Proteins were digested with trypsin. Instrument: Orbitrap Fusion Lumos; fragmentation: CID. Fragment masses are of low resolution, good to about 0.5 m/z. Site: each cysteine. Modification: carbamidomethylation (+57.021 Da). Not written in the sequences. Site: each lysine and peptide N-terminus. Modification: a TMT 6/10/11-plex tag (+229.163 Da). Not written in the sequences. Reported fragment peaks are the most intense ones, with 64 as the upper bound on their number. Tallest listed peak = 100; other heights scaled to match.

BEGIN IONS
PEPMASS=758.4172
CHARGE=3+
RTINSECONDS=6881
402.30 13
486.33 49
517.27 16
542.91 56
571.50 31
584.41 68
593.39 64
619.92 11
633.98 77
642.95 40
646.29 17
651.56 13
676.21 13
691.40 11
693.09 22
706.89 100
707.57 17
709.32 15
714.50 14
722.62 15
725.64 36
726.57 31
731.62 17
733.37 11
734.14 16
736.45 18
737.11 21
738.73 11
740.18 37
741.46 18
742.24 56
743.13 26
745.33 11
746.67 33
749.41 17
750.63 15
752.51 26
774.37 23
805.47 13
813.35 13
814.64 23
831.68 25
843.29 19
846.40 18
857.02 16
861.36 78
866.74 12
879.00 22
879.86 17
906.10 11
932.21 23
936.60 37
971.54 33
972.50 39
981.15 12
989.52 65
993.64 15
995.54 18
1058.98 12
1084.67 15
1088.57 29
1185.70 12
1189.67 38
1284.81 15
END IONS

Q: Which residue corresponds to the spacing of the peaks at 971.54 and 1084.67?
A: The interval measures 113.13 and matches leucine or isoleucine (L/I), residue mass 113.08.

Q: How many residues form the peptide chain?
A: 19 residues in total.

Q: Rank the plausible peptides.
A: RALTGTAALTVQSQEDNLR, 0.99

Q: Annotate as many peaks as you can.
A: 402.30: y3+; 486.33: b8++; 517.27: y4+; 542.91: b9++; 584.41: b10-H2O++; 593.39: b10++; 633.98: b11-H2O++; 642.95: b11++; 646.29: y5+; 706.89: b12++; 752.51: p-H2O+++; 774.37: y6+; 814.64: b14++; 861.36: y7+; 879.00: b15++; 936.60: b16++; 971.54: b8+; 989.52: y8+; 993.64: b17++; 1084.67: b9+; 1088.57: y9+; 1185.70: b10+; 1189.67: y10+; 1284.81: b11+

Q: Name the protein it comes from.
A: Leukotriene A-4 hydrolase (Lta4h, P30349), residues 33 to 51.

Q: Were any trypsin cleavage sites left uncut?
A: Uncut after R1; total 1.

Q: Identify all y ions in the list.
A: y3, y4, y5, y6, y7, y8, y9 and y10.

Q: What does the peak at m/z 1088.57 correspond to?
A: The annotation at m/z 1088.57 is y9+, which stands for the last 9 residues (VQSQEDNLR), charge 1+.